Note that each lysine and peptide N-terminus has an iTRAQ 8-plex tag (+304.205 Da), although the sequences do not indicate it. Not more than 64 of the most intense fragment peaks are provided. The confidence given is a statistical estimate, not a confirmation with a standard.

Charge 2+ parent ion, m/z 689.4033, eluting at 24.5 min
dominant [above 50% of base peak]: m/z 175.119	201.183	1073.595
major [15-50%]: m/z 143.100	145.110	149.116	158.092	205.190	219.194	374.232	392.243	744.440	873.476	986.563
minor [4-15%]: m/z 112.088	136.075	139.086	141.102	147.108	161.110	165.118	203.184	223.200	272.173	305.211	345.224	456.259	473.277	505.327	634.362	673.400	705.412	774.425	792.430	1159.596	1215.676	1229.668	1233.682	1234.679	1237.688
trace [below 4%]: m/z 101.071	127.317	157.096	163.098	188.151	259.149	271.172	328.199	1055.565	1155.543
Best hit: SLEASIQGLR (99%)
Calculated mass: 1376.7930 Da
Precursor error: -0.7 ppm
Protein's organism: Acanthochromis polyacanthus
Peak assignments:
1073.595,b8-NH3
175.119,y1
392.243,b1
744.440,y7
986.563,y9
873.476,y8
158.092,y1-NH3
792.430,b5
634.362,b3
505.327,b2
345.224,y3
305.211,intact tag
112.088,imm(R-NH3)
673.400,y6
774.425,b5-H2O
473.277,y4
705.412,b4
456.259,y4-NH3
328.199,y3-NH3
271.172,y2-NH3
101.071,imm(Q)

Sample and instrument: Organism of origin: Acanthochromis polyacanthus. Sample conditions: material: whole brain; time: juvenile, 5 weeks old; extract: protein, tryptic peptides, SCX fractionated; mixed channels: control and elevated CO2 (short-term, long-term, inter-generational) for sensitive and tolerant parental phenotypes. Proteolytic enzyme: trypsin. The experiment used Q Exactive HF as its mass spectrometer.